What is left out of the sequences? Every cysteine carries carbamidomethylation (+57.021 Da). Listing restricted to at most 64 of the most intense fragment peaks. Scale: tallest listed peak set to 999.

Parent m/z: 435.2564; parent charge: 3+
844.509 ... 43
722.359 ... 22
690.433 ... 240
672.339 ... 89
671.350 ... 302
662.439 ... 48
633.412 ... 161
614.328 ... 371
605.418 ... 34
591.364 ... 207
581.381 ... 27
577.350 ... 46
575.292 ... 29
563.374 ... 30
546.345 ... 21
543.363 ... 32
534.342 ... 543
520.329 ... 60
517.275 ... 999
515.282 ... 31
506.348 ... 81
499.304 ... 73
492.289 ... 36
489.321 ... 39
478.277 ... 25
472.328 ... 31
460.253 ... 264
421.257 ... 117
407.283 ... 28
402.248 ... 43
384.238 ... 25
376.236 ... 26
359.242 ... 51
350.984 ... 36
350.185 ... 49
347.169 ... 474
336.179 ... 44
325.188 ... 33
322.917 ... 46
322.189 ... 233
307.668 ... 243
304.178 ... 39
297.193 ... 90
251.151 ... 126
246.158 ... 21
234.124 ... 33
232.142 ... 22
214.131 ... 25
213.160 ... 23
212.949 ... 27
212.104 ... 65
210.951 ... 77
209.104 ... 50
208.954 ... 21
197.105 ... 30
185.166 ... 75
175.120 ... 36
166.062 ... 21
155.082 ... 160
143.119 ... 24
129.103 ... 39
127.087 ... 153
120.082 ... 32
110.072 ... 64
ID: LHALVVGPGLGRD (near certain, 98%)
Mods: none | Molecular formula: C58H98N18O16 | Backbone bonds with an ion: 8 of 12 | Source protein: ATP-dependent (S)-NAD(P)H-hydrate dehydratase (NAXD, Q8IW45) | Protein positions: 145-157 | Species: Homo sapiens | Neutral mass: 1302.747 Da | Order not fixed by the main ion series: L1-H2, L4-V5, G11-D13
Marked peaks: 110.07: Imm-H; 127.09: int. GP-CO; 155.08: int. GP; 185.17: int. LV-CO; 209.10: int. HA; 212.10: int. GPG; 213.16: int. LV; 214.13: int. GR; 251.15: b2; 304.18: b3-H2O; 307.67: y6²⁺; 322.19: b3; 325.19: int. GPGL; 336.18: y7²⁺; 347.17: y3; 384.24: int. GLGR; 421.26: int. HALV; 460.25: y4; 506.35: a5; 517.28: y5; 534.34: b5; 577.35: b12-NH3²⁺; 605.42: a6; 614.33: y6; 633.41: b6; 662.44: a7; 671.35: y7; 690.43: b7; 844.51: b9

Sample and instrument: The biological source of the sample is Homo sapiens. Fragmented by HCD.